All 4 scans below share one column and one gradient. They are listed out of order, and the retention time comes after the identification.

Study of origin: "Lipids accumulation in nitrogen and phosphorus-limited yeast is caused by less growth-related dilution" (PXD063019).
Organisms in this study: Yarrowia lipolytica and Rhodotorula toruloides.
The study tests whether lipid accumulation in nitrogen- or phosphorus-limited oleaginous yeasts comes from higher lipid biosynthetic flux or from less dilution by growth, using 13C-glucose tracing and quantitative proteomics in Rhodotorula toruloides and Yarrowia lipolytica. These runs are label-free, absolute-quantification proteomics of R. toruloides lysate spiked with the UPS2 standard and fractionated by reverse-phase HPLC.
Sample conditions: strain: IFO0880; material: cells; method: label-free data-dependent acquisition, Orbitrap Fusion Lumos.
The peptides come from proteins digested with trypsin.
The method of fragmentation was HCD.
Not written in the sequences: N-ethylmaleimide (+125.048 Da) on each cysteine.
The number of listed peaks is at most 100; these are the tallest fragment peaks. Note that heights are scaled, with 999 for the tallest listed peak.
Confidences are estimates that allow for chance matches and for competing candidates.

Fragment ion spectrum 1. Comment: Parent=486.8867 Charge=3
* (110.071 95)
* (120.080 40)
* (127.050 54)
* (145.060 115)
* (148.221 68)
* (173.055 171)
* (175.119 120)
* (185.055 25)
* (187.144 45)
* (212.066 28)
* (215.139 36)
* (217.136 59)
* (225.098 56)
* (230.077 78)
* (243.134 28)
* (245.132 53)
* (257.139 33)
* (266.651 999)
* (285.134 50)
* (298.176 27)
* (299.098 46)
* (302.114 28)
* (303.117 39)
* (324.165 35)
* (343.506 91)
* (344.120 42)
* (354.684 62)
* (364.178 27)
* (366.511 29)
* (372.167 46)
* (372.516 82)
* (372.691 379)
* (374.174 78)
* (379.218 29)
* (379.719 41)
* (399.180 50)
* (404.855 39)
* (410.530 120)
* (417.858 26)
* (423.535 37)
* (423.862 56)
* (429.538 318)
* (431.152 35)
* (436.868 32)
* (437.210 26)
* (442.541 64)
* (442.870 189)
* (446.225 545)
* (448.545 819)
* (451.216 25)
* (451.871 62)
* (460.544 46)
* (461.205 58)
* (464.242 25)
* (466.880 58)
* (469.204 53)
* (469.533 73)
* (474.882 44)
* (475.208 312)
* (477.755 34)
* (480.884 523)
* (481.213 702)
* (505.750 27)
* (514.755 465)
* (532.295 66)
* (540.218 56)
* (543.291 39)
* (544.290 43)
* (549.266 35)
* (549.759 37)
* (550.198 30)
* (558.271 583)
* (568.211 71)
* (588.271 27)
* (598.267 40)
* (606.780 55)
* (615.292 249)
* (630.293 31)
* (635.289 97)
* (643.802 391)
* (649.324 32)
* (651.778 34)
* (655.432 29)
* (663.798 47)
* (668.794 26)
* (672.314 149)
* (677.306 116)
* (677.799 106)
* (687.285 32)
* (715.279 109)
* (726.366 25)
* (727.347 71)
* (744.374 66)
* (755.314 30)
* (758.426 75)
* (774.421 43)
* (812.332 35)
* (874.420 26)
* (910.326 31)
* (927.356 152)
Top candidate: DGGNSHFPDSNRR [confident]
Fragment ions:
110.071  immonium H
120.080  immonium F
145.060  a2
173.055  b2
175.119  y1
212.066  b3-H2O
225.098  internal-SH
230.077  b3
257.139  internal-HF-CO
266.651  y4++
285.134  internal-HF
324.165  y5++
344.120  b4
364.178  y6-NH3++
372.167  internal-SHF
372.691  y6++
410.530  y10+++
429.538  y11+++
431.152  b5
446.225  y7++
448.545  y12+++
480.884  p-H2O+++
481.213  p-NH3+++
505.750  y8-H2O++
514.755  y8++
532.295  y4
540.218  a6
549.266  y9-H2O++
549.759  y9-NH3++
550.198  b6-H2O
558.271  y9++
568.211  b6
606.780  y10-NH3++
615.292  y10++
630.293  y5-NH3
635.289  y11-NH3++
643.802  y11++
663.798  y12-NH3++
672.314  y12++
687.285  a7
715.279  b7
726.366  y6-H2O
727.347  y6-NH3
744.374  y6
812.332  b8
874.420  y7-NH3
910.326  b9-NH3
927.356  b9
tR = 39.2 min

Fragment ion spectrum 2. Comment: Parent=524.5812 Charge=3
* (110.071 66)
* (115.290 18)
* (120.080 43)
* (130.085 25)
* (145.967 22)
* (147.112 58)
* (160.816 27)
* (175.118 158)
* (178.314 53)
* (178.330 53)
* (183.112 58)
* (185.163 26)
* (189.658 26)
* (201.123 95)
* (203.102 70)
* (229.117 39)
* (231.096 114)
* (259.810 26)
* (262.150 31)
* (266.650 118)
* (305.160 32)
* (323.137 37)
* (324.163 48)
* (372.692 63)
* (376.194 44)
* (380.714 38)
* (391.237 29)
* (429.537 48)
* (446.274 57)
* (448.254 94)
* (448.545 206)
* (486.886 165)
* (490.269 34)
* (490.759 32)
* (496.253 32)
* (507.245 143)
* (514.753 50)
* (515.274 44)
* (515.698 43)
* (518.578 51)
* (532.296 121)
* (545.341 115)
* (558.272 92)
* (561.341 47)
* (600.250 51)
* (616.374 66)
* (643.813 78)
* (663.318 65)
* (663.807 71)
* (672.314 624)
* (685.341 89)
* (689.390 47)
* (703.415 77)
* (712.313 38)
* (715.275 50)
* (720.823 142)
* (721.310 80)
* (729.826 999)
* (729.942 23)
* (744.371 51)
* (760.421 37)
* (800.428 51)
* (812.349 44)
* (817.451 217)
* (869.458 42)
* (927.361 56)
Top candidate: IDGGNSHFPDSNRR [confident]
Fragment ions:
110.071  immonium H
120.080  immonium F
175.118  y1
201.123  a2
229.117  b2
266.650  y4++
324.163  y5++
372.692  y6++
429.537  y11+++
448.545  y12+++
486.886  y13+++
514.753  y8++
515.274  y4-NH3
518.578  p-H2O+++
532.296  y4
558.272  y9++
643.813  y11++
663.318  y12-H2O++
663.807  y12-NH3++
672.314  y12++
720.823  y13-H2O++
721.310  y13-NH3++
729.826  y13++
744.371  y6
tR = 40.9 min

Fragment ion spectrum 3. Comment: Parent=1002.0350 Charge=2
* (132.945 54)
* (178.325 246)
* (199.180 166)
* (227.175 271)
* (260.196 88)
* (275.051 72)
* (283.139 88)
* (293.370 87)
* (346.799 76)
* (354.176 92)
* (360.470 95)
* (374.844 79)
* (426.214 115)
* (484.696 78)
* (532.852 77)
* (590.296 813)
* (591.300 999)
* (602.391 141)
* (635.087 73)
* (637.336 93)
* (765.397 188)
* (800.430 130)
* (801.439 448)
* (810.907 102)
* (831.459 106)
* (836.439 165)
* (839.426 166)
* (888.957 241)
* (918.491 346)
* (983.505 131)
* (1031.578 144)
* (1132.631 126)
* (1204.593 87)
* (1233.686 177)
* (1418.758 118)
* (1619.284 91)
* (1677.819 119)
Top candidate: LIVGSN[Deamidated]GQTTISNDGATILK [probable]
Fragment ions:
199.180  a2
227.175  b2
260.196  y2
602.391  y6
810.907  y16++
831.459  y8
839.426  y17++
888.957  y18++
918.491  y9
1031.578  y10
1132.631  y11
1233.686  y12
1418.758  y14
1677.819  y17
tR = 65.1 min

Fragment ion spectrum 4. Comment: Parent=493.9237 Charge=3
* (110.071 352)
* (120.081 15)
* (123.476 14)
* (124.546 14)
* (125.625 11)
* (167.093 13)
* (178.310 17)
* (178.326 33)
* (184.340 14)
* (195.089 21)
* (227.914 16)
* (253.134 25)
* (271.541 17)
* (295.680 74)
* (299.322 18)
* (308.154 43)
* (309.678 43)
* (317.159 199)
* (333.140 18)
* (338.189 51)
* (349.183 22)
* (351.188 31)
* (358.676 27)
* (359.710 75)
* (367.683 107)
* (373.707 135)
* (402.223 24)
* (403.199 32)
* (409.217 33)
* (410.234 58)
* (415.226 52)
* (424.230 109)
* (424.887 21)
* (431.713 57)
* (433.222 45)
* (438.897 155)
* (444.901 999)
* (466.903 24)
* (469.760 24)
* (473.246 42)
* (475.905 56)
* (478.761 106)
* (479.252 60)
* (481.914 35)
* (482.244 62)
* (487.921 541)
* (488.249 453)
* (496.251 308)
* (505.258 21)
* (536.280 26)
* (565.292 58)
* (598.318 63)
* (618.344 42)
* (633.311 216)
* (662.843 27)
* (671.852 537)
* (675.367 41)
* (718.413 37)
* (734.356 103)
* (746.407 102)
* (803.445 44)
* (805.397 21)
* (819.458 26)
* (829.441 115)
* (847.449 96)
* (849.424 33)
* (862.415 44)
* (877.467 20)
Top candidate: HGRPGIGATHSSRF [confident]
Fragment ions:
110.071  immonium H
120.081  immonium F
167.093  a2
195.089  b2
253.134  b5++
308.154  y5-H2O++
309.678  b6++
317.159  y5++
338.189  b7++
351.188  b3
358.676  y6-H2O++
367.683  y6++
373.707  b8++
403.199  y7++
409.217  y3
415.226  b9-H2O++
424.230  b9++
431.713  y8++
479.252  y9-H2O++
487.921  p-H2O+++
488.249  y9++
496.251  y4
505.258  b5
536.280  b11++
565.292  y11++
618.344  b6
633.311  y5
662.843  y13-H2O++
671.852  y13++
675.367  b7
718.413  a8
734.356  y6
746.407  b8
805.397  y7
819.458  a9
829.441  b9-H2O
847.449  b9
862.415  y8
tR = 17.6 min